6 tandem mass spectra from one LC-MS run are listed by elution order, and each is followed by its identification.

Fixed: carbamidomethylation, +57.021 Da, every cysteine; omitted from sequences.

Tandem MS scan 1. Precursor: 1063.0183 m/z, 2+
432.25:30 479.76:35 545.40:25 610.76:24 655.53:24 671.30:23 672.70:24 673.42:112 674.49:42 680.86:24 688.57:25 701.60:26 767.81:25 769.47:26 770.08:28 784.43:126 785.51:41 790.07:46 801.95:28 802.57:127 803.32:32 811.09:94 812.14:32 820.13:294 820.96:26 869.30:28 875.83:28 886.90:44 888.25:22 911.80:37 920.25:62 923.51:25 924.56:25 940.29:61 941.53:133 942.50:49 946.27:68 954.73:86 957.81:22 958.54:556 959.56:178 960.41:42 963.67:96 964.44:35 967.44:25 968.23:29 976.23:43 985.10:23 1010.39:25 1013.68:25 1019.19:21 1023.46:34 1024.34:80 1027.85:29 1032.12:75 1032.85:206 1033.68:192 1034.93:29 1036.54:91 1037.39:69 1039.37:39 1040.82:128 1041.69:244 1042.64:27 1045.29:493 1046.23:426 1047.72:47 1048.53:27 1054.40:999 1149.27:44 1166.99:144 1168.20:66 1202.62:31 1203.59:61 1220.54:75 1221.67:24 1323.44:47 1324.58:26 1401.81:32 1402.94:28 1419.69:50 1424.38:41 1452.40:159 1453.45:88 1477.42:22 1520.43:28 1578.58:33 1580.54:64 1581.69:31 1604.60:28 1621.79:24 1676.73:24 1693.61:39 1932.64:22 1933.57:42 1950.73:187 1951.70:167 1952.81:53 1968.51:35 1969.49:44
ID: AQSAETTSEFDREKLQER (prob. 99%)
Annotation: 432.25 (y3), 545.40 (y4), 673.42 (y5), 802.57 (y6), 958.54 (y7), 1220.54 (y9), 610.76 (y9^2), 820.13 (y13^2), 963.67 (y16^2), 1323.44 (b12), 1452.40 (b13), 1580.54 (b14), 1693.61 (b15), 1950.73 (b17), 784.43 (y6-H2O), 941.53 (y7-NH3), 1202.62 (y9-H2O), 1203.59 (y9-NH3), 1419.69 (y11-NH3), 1621.79 (y13-NH3), 811.09 (y13-H2O^2), 671.30 (b7-H2O), 888.25 (b9-NH3), 1149.27 (b11-H2O), 1676.73 (b15-NH3), 1024.34 (a10), 1054.40 (precursor-H2O^2), 674.49 (y5 iso1), 785.51 (y6-H2O iso1), 942.50 (y7-NH3 iso1), 959.56 (y7 iso1), 1221.67 (y9 iso1), 1324.58 (b12 iso1), 1453.45 (b13 iso1), 1581.69 (b14 iso1), 1951.70 (b17 iso1)

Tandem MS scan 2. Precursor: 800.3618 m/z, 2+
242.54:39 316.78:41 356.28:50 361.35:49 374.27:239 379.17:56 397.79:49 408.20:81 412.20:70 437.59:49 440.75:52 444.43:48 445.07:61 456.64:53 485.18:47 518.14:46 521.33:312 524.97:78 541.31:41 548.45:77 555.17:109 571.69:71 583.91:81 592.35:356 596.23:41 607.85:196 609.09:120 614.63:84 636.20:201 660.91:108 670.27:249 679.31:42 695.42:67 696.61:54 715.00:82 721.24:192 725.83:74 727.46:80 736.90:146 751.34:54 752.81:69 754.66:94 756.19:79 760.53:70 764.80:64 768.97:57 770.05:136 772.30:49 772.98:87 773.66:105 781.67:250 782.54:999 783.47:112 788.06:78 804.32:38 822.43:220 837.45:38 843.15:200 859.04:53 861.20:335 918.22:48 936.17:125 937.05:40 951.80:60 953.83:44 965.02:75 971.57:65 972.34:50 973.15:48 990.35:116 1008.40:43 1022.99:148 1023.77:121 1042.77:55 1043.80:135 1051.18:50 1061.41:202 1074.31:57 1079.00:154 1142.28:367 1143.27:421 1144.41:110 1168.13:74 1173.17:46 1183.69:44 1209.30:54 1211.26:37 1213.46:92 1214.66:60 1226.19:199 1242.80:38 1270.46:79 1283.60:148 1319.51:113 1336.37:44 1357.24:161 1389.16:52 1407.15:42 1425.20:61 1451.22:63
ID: EISSCSNTEAFQAR (prob. 99%)
Annotation: 374.27 (y3), 521.33 (y4), 721.24 (y6), 822.43 (y7), 936.17 (y8), 1270.46 (y11), 1357.24 (y12), 1008.40 (b9), 1226.19 (b11), 804.32 (y7-H2O), 670.27 (y12-H2O^2), 861.20 (b8-H2O), 990.35 (b9-H2O), 1061.41 (b10-H2O), 1209.30 (b11-NH3), 1336.37 (b12-H2O), 636.20 (a6), 592.35 (y5 or y10^2), 937.05 (y8 iso1)

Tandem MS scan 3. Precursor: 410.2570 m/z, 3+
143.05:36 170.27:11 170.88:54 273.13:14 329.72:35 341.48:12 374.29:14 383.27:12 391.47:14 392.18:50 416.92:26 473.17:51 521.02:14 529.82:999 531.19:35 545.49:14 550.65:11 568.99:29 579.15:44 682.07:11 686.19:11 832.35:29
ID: AVLITDKDLIK (prob. 90%)
Annotation: 832.35 (y7), 416.92 (y7^2), 473.17 (y8^2), 529.82 (y9^2), 170.88 (b2), 143.05 (a2)

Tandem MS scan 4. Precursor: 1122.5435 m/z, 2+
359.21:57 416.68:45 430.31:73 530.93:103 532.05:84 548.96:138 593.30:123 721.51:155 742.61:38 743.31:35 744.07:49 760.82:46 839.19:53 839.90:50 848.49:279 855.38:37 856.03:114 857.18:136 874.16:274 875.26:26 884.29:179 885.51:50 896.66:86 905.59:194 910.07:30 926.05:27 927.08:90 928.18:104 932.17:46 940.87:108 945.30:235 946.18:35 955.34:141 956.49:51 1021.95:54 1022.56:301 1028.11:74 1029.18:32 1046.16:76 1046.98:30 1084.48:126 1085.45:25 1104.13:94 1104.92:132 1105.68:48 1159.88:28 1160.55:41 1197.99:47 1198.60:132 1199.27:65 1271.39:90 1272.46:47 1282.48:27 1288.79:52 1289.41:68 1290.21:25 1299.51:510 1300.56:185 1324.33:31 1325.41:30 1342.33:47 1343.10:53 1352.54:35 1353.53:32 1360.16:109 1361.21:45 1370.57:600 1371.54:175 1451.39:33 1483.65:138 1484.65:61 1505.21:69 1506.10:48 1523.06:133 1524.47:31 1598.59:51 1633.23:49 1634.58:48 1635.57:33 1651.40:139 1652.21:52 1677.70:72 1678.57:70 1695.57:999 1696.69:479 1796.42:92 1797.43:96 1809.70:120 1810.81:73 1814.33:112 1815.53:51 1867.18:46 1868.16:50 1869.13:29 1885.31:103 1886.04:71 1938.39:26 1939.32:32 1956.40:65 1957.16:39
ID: EAYANPDLATNEAYQYAAIR (prob. 99%)
Annotation: 359.21 (y3), 430.31 (y4), 593.30 (y5), 721.51 (y6), 884.29 (y7), 955.34 (y8), 1084.48 (y9), 1198.60 (y10), 1299.51 (y11), 1370.57 (y12), 1483.65 (y13), 1598.59 (y14), 1695.57 (y15), 848.49 (y15^2), 1809.70 (y16), 905.59 (y16^2), 940.87 (y17^2), 1022.56 (y18^2), 548.96 (b5), 874.16 (b8), 945.30 (b9), 1046.16 (b10), 1160.55 (b11), 1289.41 (b12), 1651.40 (b15), 1282.48 (y11-NH3), 1352.54 (y12-H2O), 1677.70 (y15-H2O), 530.93 (b5-H2O), 743.31 (b7-H2O), 744.07 (b7-NH3), 857.18 (b8-NH3), 928.18 (b9-NH3), 1271.39 (b12-H2O), 1342.33 (b13-H2O), 1634.58 (b15-NH3), 875.26 (b8 iso1), 946.18 (b9 iso1), 956.49 (y8 iso1), 1046.98 (b10 iso1), 1085.45 (y9 iso1), 1290.21 (b12 iso1), 1300.56 (y11 iso1), 1371.54 (y12 iso1), 1484.65 (y13 iso1), 1635.57 (b15-NH3 iso1), 1652.21 (b15 iso1), 1678.57 (y15-H2O iso1), 1696.69 (y15 iso1), 1810.81 (y16 iso1)

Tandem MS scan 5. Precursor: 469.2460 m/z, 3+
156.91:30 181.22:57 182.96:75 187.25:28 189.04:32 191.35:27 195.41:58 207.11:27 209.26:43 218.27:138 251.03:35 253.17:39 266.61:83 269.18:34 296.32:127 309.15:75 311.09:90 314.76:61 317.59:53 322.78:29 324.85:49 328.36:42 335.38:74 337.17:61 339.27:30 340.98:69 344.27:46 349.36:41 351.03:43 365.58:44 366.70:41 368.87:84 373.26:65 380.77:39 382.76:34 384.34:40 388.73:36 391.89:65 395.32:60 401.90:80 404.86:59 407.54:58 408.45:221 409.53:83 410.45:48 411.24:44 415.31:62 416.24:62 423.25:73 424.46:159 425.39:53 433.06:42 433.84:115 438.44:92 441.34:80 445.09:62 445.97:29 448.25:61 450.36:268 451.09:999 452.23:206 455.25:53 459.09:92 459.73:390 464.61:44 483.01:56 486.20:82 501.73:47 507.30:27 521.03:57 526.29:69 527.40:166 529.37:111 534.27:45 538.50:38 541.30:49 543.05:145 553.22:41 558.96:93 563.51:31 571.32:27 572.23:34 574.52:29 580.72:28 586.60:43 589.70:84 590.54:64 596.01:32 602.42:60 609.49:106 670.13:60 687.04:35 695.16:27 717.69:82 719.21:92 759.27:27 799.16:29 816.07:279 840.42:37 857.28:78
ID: MNSLLQEMGIAAK (prob. 90%)
Annotation: 401.90 (y4), 459.09 (y5), 719.21 (y7), 424.46 (y8^2), 816.07 (b7), 408.45 (b7^2), 558.96 (b5 or b10^2)

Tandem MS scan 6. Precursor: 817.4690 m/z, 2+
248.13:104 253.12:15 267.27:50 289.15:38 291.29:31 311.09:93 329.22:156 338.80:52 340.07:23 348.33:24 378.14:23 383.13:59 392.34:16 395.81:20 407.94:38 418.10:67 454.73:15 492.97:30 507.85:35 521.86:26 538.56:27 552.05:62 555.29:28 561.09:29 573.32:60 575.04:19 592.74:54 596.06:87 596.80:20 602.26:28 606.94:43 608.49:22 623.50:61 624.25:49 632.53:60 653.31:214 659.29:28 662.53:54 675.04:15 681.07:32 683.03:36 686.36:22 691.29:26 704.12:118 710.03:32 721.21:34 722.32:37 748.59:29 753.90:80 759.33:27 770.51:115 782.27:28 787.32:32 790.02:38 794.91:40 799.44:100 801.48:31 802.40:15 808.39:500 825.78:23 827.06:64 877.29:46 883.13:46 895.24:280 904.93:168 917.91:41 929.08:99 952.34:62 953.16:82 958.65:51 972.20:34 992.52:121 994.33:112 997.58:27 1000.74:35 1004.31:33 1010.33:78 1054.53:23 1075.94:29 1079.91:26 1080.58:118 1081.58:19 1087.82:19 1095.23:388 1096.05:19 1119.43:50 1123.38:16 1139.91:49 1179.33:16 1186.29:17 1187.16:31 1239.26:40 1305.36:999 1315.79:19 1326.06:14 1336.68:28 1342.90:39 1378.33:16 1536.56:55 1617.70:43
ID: QSIPITVLTGYLGSGK (prob. 99%)
Annotation: 681.07 (y7), 782.27 (y8), 895.24 (y9), 994.33 (y10), 1095.23 (y11), 1305.36 (y13), 653.31 (y13^2), 329.22 (b3), 953.16 (b9), 1010.33 (b10), 877.29 (y9-H2O), 311.09 (b3-H2O), 407.94 (b4-H2O), 721.21 (b7-H2O), 722.32 (b7-NH3), 992.52 (b10-H2O), 808.39 (precursor-H2O^2), 1096.05 (y11 iso1)

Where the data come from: The sample was sourced from Trichococcus patagoniensis. Experimental condition: strain: DSM 18806T; material: cells; treatment: growth at 30 °C; extract: French press lysate, in-gel tryptic digest; fraction: gel slice b. Proteins were digested with trypsin. Fragmentation: CID; instrument: LTQ Orbitrap. MS2 resolution: low (0.5 m/z tolerance).